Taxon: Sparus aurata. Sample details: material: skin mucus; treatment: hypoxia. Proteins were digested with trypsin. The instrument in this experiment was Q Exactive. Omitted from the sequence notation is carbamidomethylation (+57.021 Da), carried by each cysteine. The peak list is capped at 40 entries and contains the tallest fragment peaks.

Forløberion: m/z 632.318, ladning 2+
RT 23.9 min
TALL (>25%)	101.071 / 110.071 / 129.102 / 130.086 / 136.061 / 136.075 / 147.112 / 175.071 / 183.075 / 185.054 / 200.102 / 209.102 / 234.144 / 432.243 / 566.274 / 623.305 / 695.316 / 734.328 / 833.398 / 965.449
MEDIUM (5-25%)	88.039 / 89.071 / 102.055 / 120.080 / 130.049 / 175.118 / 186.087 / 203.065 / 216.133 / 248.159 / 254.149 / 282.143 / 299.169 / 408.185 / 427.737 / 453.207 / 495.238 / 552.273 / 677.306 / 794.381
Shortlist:
- QGLGNVEASSSSK (0.90)
Bonds covered: 8 of 12 | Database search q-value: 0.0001 | Residues the ladder does not order: Q1-G2, G4-N5
Peaks accounted for:
mz,ion
101.071,a1
102.055,imm(E)
129.102,y1-H2O
130.086,y1-NH3
147.112,y1
175.071,internal SS
186.087,b2
216.133,y2-H2O
234.144,y2
282.143,b3-NH3
299.169,b3
453.207,b5-NH3
495.238,y5
552.273,b6-NH3
566.274,y6
623.305,p-H2O(2+)
677.306,y7-H2O
695.316,y7
794.381,y8
965.449,y10